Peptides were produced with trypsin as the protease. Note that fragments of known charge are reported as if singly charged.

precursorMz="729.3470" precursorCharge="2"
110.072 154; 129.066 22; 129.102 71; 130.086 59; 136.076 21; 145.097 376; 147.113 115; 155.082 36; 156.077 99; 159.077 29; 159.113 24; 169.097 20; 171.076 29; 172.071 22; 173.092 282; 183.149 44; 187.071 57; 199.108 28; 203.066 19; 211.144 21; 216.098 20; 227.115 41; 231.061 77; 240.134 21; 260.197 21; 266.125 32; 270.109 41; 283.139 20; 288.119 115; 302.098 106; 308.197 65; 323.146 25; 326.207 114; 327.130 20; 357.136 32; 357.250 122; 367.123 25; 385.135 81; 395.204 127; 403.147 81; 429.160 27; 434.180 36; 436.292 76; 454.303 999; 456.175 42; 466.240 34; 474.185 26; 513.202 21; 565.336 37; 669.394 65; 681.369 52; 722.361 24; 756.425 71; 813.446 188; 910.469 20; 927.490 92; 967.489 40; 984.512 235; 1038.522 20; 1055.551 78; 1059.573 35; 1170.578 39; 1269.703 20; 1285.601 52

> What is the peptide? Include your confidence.
TADDAGNGSSQPPIK (very high, 99%)

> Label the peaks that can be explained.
{"y1+": 147.113, "y2+": 260.197, "y3+": 357.250, "y4+": 454.303, "y6+": 669.394, "y7+": 756.425, "y8+": 813.446, "y9+": 927.490, "y10+": 984.512, "y11+": 1055.551, "y12+": 1170.578, "y13+": 1285.601, "b2+": 173.092, "b3+": 288.119, "b4+": 403.147, "b5+": 474.185, "y1-H2O+": 129.102, "y1-NH3+": 130.086, "y4-H2O+": 436.292, "y5-NH3+": 565.336, "y9-NH3+": 910.469, "y10-NH3+": 967.489, "y11-NH3+": 1038.522, "b2-H2O+": 155.082, "b3-H2O+": 270.109, "b4-H2O+": 385.135, "b5-H2O+": 456.175, "a2+": 145.097, "internal-AG": 129.066, "internal-AD-CO": 159.077, "internal-GN": 172.071, "internal-PI-CO": 183.149, "internal-AD": 187.071, "internal-DD-CO": 203.066, "internal-PI": 211.144, "internal-SQ": 216.098, "internal-DD": 231.061, "internal-ADD": 302.098, "internal-PPI": 308.197}

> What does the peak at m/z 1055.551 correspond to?
m/z 1055.551 represents y11+, namely the last 11 residues (AGNGSSQPPIK), charge 1+.

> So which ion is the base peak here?
The ion observed at m/z 454.303 is y4+. It represents the last 4 residues (PPIK), charge 1+.

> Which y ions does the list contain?
y1, y2, y3, y4, y6, y7, y8, y9, y10, y11, y12 and y13.

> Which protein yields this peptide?
E3 ubiquitin-protein ligase BRE1 (SFRICE_007043, A0A2H1WUB1, Spodoptera frugiperda), residues 563 to 577; it is shared, with other genes numbering 1.